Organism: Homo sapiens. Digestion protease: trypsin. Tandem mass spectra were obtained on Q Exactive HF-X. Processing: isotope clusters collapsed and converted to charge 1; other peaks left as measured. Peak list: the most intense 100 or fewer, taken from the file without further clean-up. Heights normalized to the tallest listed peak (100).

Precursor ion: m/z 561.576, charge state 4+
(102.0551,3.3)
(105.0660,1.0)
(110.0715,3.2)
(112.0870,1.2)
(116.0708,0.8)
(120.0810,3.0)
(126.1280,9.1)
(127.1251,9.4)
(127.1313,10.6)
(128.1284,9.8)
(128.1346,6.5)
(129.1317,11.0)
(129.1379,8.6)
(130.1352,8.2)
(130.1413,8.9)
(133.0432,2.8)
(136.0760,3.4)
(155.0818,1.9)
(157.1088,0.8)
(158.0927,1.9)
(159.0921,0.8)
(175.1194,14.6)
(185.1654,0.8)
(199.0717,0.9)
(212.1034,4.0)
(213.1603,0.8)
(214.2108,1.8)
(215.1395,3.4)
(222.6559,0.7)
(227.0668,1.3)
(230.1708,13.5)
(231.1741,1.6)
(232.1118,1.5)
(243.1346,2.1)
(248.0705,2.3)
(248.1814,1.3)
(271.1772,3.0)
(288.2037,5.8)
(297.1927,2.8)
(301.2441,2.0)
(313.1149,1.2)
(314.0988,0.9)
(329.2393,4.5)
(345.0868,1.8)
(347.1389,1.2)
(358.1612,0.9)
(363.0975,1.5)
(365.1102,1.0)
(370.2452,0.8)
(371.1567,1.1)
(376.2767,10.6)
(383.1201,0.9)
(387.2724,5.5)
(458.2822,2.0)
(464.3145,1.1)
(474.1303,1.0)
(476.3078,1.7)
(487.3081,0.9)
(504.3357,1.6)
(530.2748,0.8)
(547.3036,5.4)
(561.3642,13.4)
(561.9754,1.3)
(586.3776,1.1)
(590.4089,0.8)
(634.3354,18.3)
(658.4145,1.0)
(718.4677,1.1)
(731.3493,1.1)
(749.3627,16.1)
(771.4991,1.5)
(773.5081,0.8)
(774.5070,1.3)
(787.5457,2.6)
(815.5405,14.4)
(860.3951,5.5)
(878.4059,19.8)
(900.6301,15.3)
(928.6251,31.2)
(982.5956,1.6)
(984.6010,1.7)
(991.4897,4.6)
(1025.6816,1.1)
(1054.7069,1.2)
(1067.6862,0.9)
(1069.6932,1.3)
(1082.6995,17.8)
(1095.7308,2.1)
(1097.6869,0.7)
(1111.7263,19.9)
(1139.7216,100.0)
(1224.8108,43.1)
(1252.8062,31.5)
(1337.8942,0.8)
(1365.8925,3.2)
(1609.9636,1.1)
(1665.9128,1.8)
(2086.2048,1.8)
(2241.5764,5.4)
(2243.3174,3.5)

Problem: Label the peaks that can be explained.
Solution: y1 +R (175.12), y2 +L (288.20), y3 +V (387.27), y4 +C(cam) (547.30), y5 +S (634.34), y6 +D (749.36), y7 +E (878.41), y8 +I (991.49), b1 +(tmt)-V (329.24), b2 +E (458.28), b3 +K(tmt) (815.54), b4 +I (928.63), b5 +P (1025.68), b6 +G (1082.70), b7 +G (1139.72), b8 +I (1252.81), b9 +I (1365.89), b11 +ED (1609.96), y1-18 (157.11), y1-17 (158.09), y2-17 (271.18), y3-17 (370.25), y4-17 (530.27), y6-18 (731.35), y7-18 (860.40), b5-18^2 (504.34), a1 (301.24), a3 (787.55), a4 (900.63), a6 (1054.71), a7 (1111.73), a8 (1224.81), a9 (1337.89), int(PG) (155.08), int(VL-28) (185.17), int(PGG) (212.10), int(VL) (213.16), int(IE-28) (215.14), int(IE) (243.13), int(SC(cam)) (248.07), int(DSC(cam)-18) (345.09), int(SC(cam)V) (347.14), int(IED) (358.16), int(DSC(cam)) (363.10), int(EK(tmt)) (487.31), Imm-E (102.06), Imm-R-17 (112.09), Imm-C(cam) (133.04), intact tag (230.17), tag reporter (126.13), tag reporter (127.13), tag reporter (127.13), tag reporter (128.13), tag reporter (128.13), tag reporter (129.13), tag reporter (129.14), tag reporter (130.14), tag reporter (130.14), intact tag iso1 (231.17)

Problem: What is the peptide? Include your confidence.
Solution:
  (tmt)-VEK(tmt)IPGGIIEDSC(cam)VLR | 0.99

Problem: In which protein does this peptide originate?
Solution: T-complex protein 1 subunit gamma (CCT3, P49368), residues 201 to 216.

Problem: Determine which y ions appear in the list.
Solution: y1, y2, y3, y4, y5, y6, y7 and y8.

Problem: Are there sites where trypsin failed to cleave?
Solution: 1 found, after K3.

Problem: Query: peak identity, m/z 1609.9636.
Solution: Identity of m/z 1609.9636: b11 - the first 11 residues (VEKIPGGIIED), charge 1+.